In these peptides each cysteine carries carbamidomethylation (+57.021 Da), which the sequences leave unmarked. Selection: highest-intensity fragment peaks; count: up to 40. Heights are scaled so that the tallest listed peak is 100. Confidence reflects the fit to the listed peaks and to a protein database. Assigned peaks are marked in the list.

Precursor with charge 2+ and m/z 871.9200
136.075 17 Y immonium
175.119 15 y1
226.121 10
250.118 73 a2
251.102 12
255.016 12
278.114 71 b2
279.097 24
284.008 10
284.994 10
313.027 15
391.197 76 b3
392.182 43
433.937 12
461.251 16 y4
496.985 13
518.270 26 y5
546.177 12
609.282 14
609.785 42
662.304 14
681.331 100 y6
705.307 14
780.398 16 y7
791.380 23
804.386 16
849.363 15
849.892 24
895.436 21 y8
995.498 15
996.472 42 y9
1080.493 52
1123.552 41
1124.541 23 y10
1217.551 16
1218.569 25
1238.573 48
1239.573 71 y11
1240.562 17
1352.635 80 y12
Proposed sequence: NYILDQTN(deam)VYGSAQR, probability 98%
Modifications: deamidation on N8; Calculated monoisotopic mass: 1741.8271 Da; Backbone bonds with an ion: 11 of 14; Protein match: Heterogeneous nuclear ribonucleoprotein U-like protein 1 (HNRNPUL1, Q9BUJ2); Protein positions: 501-515; Measured neutral mass: 1741.825 Da; Stretches of unproven order: N1-Y2, S12-Q14

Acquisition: This one is from Homo sapiens. Digestion: trypsin. Fragmentation was carried out by HCD.